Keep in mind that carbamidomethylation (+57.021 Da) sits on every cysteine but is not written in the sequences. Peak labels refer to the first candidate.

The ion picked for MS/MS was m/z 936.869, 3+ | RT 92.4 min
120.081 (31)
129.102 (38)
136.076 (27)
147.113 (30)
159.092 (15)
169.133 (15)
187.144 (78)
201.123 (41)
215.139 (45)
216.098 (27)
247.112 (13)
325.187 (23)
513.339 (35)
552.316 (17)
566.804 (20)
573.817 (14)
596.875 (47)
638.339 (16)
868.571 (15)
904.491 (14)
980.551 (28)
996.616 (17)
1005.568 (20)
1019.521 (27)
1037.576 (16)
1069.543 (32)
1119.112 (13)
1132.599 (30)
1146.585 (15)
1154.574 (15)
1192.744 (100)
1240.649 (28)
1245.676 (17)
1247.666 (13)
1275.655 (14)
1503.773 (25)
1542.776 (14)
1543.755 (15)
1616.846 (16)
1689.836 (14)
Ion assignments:
147.113 → y1
513.339 → y5
868.571 → y8
996.616 → y9
1192.744 → y11
596.875 → y11++
1019.521 → b9
1132.599 → b10
566.804 → b10++
1245.676 → b11
1503.773 → b13
1616.846 → b14
129.102 → y1-H2O
201.123 → a2
325.187 → int. PIN
552.316 → int. PVQNL
Match: DIPINHSLELIQ(+0.98)ELPVQNLKPAVVK
Estimated confidence: 80%
Alternative assignments: n/a

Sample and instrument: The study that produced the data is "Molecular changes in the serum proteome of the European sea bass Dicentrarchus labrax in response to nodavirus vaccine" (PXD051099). Organism: Dicentrarchus labrax. The sample: material: blood serum. The protein sample was treated with trypsin for digestion. Instrument used: Orbitrap Exploris 480.